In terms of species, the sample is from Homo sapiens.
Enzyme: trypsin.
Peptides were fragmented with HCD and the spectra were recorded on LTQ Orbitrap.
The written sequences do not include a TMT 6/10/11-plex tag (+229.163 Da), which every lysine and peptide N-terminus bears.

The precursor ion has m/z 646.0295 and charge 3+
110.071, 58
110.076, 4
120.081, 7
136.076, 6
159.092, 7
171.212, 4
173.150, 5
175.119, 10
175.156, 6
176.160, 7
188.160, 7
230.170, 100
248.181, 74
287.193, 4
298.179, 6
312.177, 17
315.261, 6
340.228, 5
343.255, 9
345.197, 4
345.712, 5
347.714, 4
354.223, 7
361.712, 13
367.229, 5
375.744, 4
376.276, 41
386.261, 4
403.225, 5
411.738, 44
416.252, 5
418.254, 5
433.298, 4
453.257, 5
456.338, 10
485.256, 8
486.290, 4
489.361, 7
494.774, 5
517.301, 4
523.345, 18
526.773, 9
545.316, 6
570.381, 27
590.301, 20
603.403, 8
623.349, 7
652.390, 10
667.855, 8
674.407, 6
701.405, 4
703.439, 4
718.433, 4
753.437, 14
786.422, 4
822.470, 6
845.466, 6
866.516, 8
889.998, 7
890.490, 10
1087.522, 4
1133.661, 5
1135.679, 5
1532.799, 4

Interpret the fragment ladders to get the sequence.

At charge 3+, a precursor m/z of 646.0295 gives a neutral mass of 1935.067 Da.

The y series goes from the C-terminus, and its starting value is water plus a proton (19.018):
y1 376.276: +357.258 = K(+229.16)
y2 523.345: +147.069 = F
y3 652.390: +129.045 = E
y4 753.437: +101.047 = T
y5 866.516: +113.079 = L/I
What remains between the final y ion and the whole peptide (MH+)? 1069.56 = a gap of unknown composition

Stepping through the b ions from the N-terminus, beginning from a proton (1.007):
b1 343.255: +342.248 = L/I with the terminal +229.16
b2 456.338: +113.083 = L/I
b3 570.381: +114.043 = N
b5 822.470: +252.089 = tentatively D + H, order unknown

b 822.470 plus y 866.516 differs from the neutral mass plus two protons by 248.10 = tentatively M(+15.99) + T, order unknown

These steps get as far as LLN[gap 252.089][gap 248.10]LTEFK, leaving the gaps open. L = Leu or Ile.

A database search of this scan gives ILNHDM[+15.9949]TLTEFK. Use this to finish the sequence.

252.089 Da is HD, whose residues add up to 252.086.
248.10 Da is M[+15.9949]T, whose residues add up to 248.083.
Total: 1935.054 Da calculated, 1935.067 Da from the precursor.

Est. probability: 99%
Assigned peaks: immonium H (110.071); immonium F (120.081); intact tag (230.170); a1 (315.261); b1 (343.255); b4-NH3 2+ (345.712); b4 2+ (354.223); y1 (376.276); b5-NH3 2+ (403.225); b5 2+ (411.738); b2 (456.338); b6 2+ (485.256); y2 (523.345); b7-H2O 2+ (526.773); b3 (570.381); y3 (652.390); y4 (753.437); b5 (822.470); y5 (866.516)